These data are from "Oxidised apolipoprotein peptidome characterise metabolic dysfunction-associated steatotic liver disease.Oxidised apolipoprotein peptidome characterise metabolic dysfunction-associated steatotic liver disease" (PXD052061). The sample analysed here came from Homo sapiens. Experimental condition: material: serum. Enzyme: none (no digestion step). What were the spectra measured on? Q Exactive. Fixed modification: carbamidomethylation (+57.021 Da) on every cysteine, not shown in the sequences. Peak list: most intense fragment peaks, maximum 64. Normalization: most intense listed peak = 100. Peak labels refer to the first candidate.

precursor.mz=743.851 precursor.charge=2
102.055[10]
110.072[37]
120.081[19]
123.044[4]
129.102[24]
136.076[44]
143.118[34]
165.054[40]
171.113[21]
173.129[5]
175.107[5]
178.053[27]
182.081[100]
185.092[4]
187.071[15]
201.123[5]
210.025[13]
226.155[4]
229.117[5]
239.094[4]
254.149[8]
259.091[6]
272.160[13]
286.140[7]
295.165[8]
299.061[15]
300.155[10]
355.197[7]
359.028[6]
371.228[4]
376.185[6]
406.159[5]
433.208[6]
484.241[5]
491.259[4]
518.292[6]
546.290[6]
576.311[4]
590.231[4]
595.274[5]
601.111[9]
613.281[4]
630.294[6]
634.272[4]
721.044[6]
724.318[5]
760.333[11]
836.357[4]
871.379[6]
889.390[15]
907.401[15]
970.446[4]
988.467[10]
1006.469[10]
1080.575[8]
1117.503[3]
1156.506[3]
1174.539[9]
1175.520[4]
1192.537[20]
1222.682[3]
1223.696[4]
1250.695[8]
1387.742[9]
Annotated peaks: 182.081 = y1 +Y; 295.165 = y2 +I; 171.113 = b2 +GL; 272.160 = b3 +T; 760.333 = b7; 907.401 = b8 +F; 1006.469 = b9 +V; 1192.537 = b11 +EG; 254.149 = b3-H2O; 355.197 = b4-H2O; 484.241 = b5-H2O; 613.281 = b6-H2O; 889.390 = b8-H2O; 988.467 = b9-H2O; 1117.503 = b10-H2O; 143.118 = a2; 187.071 = int(EG); 201.123 = int(VE-CO); 229.117 = int(VE); 259.091 = int(EE); 286.140 = int(VEG); 300.155 = int(EGI); 376.185 = int(EFV); 406.159 = int(EEF); 433.208 = int(FVEG); 102.055 = Imm-E; 120.081 = Imm-F; 136.076 = Imm-Y
Leading candidate: GLTTEEEFVEGIY
Confidence in the match: confident
Lower-ranked matches: none found
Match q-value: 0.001; Protein match: Transthyretin (TTR, P02766); Protein's organism: Homo sapiens; Measured neutral mass: 1485.687 Da